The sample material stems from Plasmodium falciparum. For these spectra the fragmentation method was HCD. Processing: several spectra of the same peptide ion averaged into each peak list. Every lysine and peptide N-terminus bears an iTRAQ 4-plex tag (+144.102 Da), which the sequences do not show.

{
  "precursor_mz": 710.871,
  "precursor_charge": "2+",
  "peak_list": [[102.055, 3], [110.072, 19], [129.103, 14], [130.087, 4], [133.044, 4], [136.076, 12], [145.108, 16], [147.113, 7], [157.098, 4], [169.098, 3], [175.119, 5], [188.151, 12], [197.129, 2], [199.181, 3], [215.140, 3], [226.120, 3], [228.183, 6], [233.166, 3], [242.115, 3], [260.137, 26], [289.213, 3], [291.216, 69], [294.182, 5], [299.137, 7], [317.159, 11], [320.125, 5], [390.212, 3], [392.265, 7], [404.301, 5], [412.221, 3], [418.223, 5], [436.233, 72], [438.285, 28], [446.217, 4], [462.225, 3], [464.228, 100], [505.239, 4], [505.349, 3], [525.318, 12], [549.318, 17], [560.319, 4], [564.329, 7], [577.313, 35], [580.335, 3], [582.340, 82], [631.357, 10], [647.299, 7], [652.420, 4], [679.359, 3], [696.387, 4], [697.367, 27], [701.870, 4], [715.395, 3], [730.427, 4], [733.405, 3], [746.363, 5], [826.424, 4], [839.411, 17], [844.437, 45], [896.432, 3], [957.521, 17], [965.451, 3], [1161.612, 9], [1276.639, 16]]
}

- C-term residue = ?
  That is lysine (K).

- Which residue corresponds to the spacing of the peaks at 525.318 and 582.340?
  The gap is 57.022, which matches glycine (G), residue mass 57.021.

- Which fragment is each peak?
  291.22: y1, 438.29: y2, 525.32: y3, 582.34: y4, 697.37: y5, 844.44: y6, 957.52: y7, 1161.61: y9, 260.14: b1, 317.16: b2, 464.23: b3, 577.31: b4, 839.41: b6, 896.43: b7, 564.33: y4-H2O, 679.36: y5-H2O, 826.42: y6-H2O, 446.22: b3-H2O, 965.45: b8-H2O, 436.23: a3, 549.32: a4, 701.87: prec-H2O++, 320.13: internal FDG, 145.11: cleaved tag

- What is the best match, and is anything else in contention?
  DGFIFDGSFK (99%)

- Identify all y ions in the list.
  y1, y2, y3, y4, y5, y6, y7 and y9.

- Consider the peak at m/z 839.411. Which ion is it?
  The signal at m/z 839.411 corresponds to b6, namely the first 6 residues (DGFIFD), charge 1+.

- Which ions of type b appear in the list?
  b1, b2, b3, b4, b6 and b7.